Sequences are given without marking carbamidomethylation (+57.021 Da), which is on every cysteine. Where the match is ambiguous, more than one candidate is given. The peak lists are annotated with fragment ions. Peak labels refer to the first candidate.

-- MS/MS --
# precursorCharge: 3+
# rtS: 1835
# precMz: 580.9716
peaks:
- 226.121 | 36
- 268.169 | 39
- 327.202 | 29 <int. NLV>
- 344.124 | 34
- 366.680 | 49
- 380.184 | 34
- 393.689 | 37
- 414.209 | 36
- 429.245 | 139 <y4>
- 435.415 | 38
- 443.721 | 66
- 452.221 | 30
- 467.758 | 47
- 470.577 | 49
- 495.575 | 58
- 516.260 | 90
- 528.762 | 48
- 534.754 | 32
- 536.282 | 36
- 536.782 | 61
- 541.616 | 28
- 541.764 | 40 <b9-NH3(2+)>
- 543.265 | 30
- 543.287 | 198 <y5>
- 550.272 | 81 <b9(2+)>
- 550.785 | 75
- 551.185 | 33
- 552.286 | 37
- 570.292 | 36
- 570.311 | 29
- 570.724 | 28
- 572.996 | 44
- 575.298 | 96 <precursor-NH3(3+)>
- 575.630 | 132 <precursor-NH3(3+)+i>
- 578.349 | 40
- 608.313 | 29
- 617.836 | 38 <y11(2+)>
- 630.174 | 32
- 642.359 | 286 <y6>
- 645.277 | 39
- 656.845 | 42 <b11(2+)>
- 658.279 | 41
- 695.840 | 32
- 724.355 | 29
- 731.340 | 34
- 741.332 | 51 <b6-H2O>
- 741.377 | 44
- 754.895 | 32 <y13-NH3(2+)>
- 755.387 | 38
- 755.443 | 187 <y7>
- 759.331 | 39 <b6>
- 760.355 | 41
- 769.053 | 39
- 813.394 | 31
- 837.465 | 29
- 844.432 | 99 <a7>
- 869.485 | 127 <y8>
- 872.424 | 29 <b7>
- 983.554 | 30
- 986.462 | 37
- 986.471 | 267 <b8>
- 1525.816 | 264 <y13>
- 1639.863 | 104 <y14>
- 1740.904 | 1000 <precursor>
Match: TNYKDHINLVNPANK
ID confidence: 99%
Modifications: none
Monoisotopic mass: 1739.8955 Da
Measured neutral mass: 1739.893 Da
Specificity: one end was not made by the enzyme
Residues the ladder does not order: Y3-K4, D5-H6, P12-K15

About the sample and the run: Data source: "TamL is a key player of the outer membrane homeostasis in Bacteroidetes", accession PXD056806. The sample was prepared from Flavobacterium johnsoniae. Sample details: medium: CYE medium. The protein sample was treated with trypsin for digestion. MS instrument: timsTOF Pro.